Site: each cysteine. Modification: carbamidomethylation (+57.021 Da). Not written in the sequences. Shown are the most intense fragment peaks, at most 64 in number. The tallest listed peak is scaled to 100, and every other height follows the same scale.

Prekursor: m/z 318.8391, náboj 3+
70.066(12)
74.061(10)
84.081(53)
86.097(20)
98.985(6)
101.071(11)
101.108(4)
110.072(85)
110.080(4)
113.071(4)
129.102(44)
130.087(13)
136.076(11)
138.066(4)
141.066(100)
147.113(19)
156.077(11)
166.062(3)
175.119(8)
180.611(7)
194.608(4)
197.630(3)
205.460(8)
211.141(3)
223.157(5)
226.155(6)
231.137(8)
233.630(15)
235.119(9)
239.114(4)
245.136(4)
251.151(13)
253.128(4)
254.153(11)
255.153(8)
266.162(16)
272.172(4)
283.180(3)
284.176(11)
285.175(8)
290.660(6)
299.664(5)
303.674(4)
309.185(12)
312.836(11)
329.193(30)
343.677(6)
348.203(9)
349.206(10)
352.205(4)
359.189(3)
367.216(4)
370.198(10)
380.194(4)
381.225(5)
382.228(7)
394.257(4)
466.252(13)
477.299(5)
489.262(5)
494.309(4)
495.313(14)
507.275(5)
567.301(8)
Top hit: HLHTHGPR
Estimated probability: 99%
Modifications: none
Precursor error: +1.1 ppm
Explained intensity: 34%
Bond coverage: 6 of 7
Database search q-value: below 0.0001
Source protein: Transcriptional repressor protein YY1 (YY1, P25490)
Position in protein: 316-323
Protein's organism: Homo sapiens
Measured neutral mass: 953.495 Da
Ion assignments:
70.066(12) "P immonium"
74.061(10) "T immonium"
84.081(53) "?"
86.097(20) "L/I immonium"
98.985(6) "?"
101.071(11) "?"
101.108(4) "?"
110.072(85) "H immonium"
110.080(4) "?"
113.071(4) "?"
129.102(44) "?"
130.087(13) "?"
136.076(11) "?"
138.066(4) "?"
141.066(100) "?"
147.113(19) "?"
156.077(11) "?"
166.062(3) "?"
175.119(8) "y1"
180.611(7) "?"
194.608(4) "b3^2+"
197.630(3) "?"
205.460(8) "?"
211.141(3) "?"
223.157(5) "a2"
226.155(6) "?"
231.137(8) "?"
233.630(15) "y4^2+"
235.119(9) "?"
239.114(4) "?"
245.136(4) "?"
251.151(13) "b2"
253.128(4) "?"
254.153(11) "?"
255.153(8) "?"
266.162(16) "?"
272.172(4) "y2"
283.180(3) "?"
284.176(11) "?"
285.175(8) "?"
290.660(6) "?"
299.664(5) "?"
303.674(4) "?"
309.185(12) "?"
312.836(11) "p-18^3+"
329.193(30) "y3"
343.677(6) "y6-18^2+"
348.203(9) "?"
349.206(10) "?"
352.205(4) "?"
359.189(3) "?"
367.216(4) "?"
370.198(10) "b3-18"
380.194(4) "?"
381.225(5) "?"
382.228(7) "?"
394.257(4) "?"
466.252(13) "y4"
477.299(5) "?"
489.262(5) "b4"
494.309(4) "?"
495.313(14) "?"
507.275(5) "?"
567.301(8) "y5"

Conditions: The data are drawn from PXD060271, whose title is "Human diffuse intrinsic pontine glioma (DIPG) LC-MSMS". Sample origin: Homo sapiens. Enzyme used for proteolysis: trypsin. The spectra come from Q Exactive HF, and fragmentation was by HCD.